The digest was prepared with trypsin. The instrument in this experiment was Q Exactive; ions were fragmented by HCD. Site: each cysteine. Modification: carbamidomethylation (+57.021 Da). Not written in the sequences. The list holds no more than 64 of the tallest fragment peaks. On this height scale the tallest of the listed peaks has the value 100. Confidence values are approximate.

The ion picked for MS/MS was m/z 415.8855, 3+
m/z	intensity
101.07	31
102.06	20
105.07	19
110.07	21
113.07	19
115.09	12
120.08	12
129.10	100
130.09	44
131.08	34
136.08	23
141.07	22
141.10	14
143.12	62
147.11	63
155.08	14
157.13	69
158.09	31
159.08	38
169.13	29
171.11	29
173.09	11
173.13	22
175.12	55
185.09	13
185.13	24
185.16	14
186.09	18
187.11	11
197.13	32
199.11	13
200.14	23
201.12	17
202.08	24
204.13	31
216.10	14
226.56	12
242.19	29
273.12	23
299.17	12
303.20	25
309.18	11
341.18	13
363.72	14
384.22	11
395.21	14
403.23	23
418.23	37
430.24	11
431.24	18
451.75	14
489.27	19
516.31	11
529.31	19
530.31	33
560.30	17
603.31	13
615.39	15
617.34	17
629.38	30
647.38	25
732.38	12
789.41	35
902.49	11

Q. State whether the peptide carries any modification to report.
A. No modification to report.

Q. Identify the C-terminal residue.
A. K, lysine.

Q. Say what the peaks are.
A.
* 129.10 = y(1)-H2O
* 130.09 = y(1)-NH3
* 131.08 = a(2)
* 141.07 = b(2)-H2O
* 147.11 = y(1)
* 159.08 = b(2)
* 273.12 = b(3)
* 299.17 = internal NAL
* 303.20 = y(3)
* 309.18 = y(6)^2+
* 395.21 = y(8)^2+
* 418.23 = y(4)
* 451.75 = y(9)^2+
* 789.41 = y(8)
* 902.49 = y(9)

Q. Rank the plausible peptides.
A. ASNALGDAKDGVK, 0.98